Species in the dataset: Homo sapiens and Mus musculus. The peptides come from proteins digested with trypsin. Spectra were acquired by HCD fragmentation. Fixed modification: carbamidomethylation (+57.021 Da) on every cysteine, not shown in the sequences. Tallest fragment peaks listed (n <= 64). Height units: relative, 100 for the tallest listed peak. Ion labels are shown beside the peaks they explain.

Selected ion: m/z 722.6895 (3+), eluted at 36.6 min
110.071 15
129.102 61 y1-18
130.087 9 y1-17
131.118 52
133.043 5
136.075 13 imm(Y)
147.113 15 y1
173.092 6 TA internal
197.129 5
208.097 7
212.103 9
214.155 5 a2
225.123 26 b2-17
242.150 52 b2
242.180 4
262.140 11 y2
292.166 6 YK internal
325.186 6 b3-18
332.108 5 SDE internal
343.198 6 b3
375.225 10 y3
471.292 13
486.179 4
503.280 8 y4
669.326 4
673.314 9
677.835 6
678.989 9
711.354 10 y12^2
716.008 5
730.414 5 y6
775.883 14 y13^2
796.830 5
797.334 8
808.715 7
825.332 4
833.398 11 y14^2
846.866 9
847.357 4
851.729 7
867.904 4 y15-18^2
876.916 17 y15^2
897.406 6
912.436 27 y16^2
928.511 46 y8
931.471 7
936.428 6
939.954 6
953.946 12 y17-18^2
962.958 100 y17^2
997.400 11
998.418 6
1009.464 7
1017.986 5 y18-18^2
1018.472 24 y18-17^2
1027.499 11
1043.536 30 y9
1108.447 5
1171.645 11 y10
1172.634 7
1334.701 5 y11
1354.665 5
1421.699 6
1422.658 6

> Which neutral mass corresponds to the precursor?
In daltons, 2165.047, from (m/z − 1.00728) × 3.

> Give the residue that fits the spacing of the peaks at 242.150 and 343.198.
The observed gap, 101.048, agrees with the residue mass of threonine (T), 101.048.

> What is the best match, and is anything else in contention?
LQTASDESYKDPTNIQLS[+27.9949]K
Match confidence: 0.90
Close rivals: none

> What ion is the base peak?
m/z 962.958 is identified as y17^2, representing the last 17 residues (TASDESYKDPTNIQLSK), charge 2+.